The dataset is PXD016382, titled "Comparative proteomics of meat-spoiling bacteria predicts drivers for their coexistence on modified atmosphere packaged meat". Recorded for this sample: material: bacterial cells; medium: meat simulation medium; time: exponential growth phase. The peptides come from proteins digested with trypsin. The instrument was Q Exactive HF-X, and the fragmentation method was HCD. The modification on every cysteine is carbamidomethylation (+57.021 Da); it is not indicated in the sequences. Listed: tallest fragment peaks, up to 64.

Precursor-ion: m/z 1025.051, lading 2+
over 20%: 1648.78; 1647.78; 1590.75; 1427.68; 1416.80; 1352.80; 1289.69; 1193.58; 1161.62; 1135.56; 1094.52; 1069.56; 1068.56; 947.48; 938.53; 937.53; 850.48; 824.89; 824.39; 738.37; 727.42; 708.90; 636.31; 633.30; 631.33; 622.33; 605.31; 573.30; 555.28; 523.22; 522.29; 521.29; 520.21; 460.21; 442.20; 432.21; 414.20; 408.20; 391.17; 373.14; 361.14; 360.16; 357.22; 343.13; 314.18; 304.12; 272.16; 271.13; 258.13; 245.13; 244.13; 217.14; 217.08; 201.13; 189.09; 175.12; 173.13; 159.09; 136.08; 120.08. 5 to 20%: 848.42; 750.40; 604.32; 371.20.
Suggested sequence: FDQEIPM(ox)VELTQILQTK
Chance of being right: 60%
Could also be: n/a
Neutral mass: 2048.087 Da
Annotation: 1416.80 y(12) | 708.90 y(12)^2 | 391.17 b(3) | 520.21 b(4) | 633.30 b(5) | 1352.80 y(12)-CH4SO | 120.08 imm. F